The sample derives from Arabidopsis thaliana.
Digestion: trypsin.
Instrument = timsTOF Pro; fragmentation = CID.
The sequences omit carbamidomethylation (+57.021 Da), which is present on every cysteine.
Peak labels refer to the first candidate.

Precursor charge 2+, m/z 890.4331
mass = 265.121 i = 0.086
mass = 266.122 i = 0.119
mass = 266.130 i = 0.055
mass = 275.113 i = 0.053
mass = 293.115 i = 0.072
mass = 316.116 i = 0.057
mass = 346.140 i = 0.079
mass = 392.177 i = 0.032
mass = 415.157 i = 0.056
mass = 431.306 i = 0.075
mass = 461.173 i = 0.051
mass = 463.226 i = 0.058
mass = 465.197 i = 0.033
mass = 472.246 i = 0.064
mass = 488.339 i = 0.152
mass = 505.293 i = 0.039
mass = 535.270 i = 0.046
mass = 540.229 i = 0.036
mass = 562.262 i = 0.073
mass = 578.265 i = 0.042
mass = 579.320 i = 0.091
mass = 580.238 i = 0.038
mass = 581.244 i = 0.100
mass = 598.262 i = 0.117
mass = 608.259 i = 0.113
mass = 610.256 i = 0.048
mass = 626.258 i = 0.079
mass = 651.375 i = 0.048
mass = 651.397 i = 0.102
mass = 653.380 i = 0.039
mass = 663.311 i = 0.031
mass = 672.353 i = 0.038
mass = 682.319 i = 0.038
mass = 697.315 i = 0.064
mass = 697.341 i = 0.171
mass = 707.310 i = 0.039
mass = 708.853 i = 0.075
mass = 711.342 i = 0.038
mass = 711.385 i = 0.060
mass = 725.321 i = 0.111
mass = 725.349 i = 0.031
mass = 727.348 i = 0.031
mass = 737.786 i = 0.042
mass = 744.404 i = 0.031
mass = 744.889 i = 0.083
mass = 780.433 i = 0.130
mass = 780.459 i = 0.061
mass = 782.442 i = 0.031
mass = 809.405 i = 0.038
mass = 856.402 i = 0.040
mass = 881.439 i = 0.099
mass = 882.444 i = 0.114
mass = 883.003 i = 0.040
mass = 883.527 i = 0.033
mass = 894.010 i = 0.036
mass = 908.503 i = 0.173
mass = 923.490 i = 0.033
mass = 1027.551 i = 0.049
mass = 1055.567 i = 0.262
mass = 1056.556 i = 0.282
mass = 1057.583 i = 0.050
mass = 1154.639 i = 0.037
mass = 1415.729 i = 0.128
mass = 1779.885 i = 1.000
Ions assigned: y4 at 431.31 | y6 +YG at 651.38 | y7 +E at 780.43 | y8 +Q at 908.50 | y9 +F at 1055.57 | y10 +V at 1154.64 | y12 2+ +DF at 708.85 | b2 +EY at 293.12 | b5 +ADF at 626.26 | b6 +V at 725.32 | b3-H2O at 346.14 | b4-H2O at 461.17 | b6-H2O at 707.31 | a2 at 265.12 | a5 at 598.26 | p-H2O 2+ at 881.44 | p at 1779.89
Sequence: EYADFVFQEYGGKVK
Confidence: firm
Monoisotopic mass: 1778.8516 Da; Precursor error: +0.1 ppm; Share of listed intensity explained: 45%; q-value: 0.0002; Precursor neutral mass: 1778.852 Da; Residues the ladder does not order: E1-Y2, D4-F5, Y10-G11, G12-K15